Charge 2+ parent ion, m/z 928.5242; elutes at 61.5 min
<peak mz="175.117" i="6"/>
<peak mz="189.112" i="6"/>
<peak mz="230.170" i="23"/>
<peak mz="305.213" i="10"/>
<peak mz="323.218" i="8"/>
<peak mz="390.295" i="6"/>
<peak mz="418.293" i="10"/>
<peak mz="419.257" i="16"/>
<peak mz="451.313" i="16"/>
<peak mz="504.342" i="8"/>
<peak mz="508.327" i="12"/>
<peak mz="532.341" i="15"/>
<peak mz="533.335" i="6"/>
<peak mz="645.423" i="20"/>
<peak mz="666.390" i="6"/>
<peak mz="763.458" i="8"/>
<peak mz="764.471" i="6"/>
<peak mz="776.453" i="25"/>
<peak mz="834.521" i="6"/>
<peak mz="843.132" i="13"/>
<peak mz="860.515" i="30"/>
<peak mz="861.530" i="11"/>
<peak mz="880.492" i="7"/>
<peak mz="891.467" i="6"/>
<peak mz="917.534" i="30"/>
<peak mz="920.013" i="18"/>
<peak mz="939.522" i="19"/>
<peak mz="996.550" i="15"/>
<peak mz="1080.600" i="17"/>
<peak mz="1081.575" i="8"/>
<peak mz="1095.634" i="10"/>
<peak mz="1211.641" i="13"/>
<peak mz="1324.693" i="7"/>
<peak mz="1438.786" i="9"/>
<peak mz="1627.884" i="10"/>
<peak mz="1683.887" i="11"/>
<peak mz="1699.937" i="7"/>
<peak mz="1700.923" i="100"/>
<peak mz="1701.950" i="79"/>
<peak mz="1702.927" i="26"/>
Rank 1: (tmtpro)-NILMYGPPGTGK(tmtpro)
P(correct): 0.99
Formula: C72[13C]14H140N16[15N]4O22S
Precursor mass error: -9.9 ppm
Source protein: ATPase family AAA domain-containing protein 3A (ATAD3A, Q9NVI7)
Explained peaks:
<peak mz="175.117" i="6"/> "unknown"
<peak mz="189.112" i="6"/> "unknown"
<peak mz="230.170" i="23"/> "unknown"
<peak mz="305.213" i="10"/> "intact tag"
<peak mz="323.218" i="8"/> "unknown"
<peak mz="390.295" i="6"/> "unknown"
<peak mz="418.293" i="10"/> "unknown"
<peak mz="419.257" i="16"/> "b1"
<peak mz="451.313" i="16"/> "y1"
<peak mz="504.342" i="8"/> "a2"
<peak mz="508.327" i="12"/> "unknown"
<peak mz="532.341" i="15"/> "b2"
<peak mz="533.335" i="6"/> "unknown"
<peak mz="645.423" i="20"/> "b3"
<peak mz="666.390" i="6"/> "unknown"
<peak mz="763.458" i="8"/> "y5"
<peak mz="764.471" i="6"/> "unknown"
<peak mz="776.453" i="25"/> "b4"
<peak mz="834.521" i="6"/> "unknown"
<peak mz="843.132" i="13"/> "unknown"
<peak mz="860.515" i="30"/> "y6"
<peak mz="861.530" i="11"/> "unknown"
<peak mz="880.492" i="7"/> "unknown"
<peak mz="891.467" i="6"/> "unknown"
<peak mz="917.534" i="30"/> "y7"
<peak mz="920.013" i="18"/> "precursor-NH3++"
<peak mz="939.522" i="19"/> "b5"
<peak mz="996.550" i="15"/> "b6"
<peak mz="1080.600" i="17"/> "y8"
<peak mz="1081.575" i="8"/> "unknown"
<peak mz="1095.634" i="10"/> "unknown"
<peak mz="1211.641" i="13"/> "y9"
<peak mz="1324.693" i="7"/> "unknown"
<peak mz="1438.786" i="9"/> "unknown"
<peak mz="1627.884" i="10"/> "unknown"
<peak mz="1683.887" i="11"/> "unknown"
<peak mz="1699.937" i="7"/> "unknown"
<peak mz="1700.923" i="100"/> "unknown"
<peak mz="1701.950" i="79"/> "unknown"
<peak mz="1702.927" i="26"/> "unknown"

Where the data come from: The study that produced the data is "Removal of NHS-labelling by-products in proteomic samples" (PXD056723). Species in the dataset: Homo sapiens and Bos taurus. The peptides result from digestion with trypsin. The fragmentation method was HCD, and the measurements were made on Orbitrap Ascend.